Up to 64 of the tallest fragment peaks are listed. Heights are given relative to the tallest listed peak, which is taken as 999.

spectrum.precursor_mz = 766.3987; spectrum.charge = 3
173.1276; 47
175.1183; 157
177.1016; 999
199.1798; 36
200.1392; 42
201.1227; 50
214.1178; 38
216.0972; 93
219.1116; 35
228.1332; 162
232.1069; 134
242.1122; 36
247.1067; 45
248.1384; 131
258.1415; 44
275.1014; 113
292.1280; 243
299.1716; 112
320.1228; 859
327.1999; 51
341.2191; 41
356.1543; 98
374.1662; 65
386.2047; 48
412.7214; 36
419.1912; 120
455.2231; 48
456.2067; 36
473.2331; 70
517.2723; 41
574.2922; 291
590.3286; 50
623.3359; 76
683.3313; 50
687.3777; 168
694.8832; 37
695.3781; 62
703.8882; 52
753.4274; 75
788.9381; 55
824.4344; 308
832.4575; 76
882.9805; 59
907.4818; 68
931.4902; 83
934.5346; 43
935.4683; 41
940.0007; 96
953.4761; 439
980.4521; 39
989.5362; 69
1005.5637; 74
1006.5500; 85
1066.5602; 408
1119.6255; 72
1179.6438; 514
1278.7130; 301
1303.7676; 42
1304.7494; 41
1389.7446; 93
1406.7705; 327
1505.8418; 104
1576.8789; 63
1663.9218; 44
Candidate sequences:
1) [+57.0215]-FDVNTSAVQVLIEHIGNLDR, medium
2) FD[+57.0215]VNTSAVQVLIEHIGNLDR, very low
Neutral mass: 2296.174 Da
Fragment matches, taking the likeliest candidate: 175.1183 is y1; 177.1016 is a1; 200.1392 is int(VQ-CO); 214.1178 is int(VN); 216.0972 is int(NT); 228.1332 is int(VQ); 258.1415 is int(SAV); 292.1280 is a2; 299.1716 is int(AVQ); 320.1228 is b2; 327.1999 is int(VQV); 341.2191 is int(QVL); 374.1662 is int(NTSA); 386.2047 is y3-NH3; 412.7214 is y7++; 419.1912 is b3; 517.2723 is y4; 574.2922 is y5; 590.3286 is y10++; 687.3777 is y6; 694.8832 is y12-H2O++; 695.3781 is y12-NH3++; 703.8882 is y12++; 753.4274 is y13++; 788.9381 is y14++; 824.4344 is y7; 832.4575 is y15++; 882.9805 is y16++; 931.4902 is y17-NH3++; 935.4683 is y8-H2O; 940.0007 is y17++; 953.4761 is y8; 989.5362 is y18++; 1066.5602 is y9; 1179.6438 is y10; 1278.7130 is y11; 1389.7446 is y12-NH3; 1406.7705 is y12; 1505.8418 is y13; 1576.8789 is y14; 1663.9218 is y15

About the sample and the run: Sample from Mus musculus. Digestion was done with trypsin. Instrument used: Q Exactive Plus. Fragmentation used: HCD.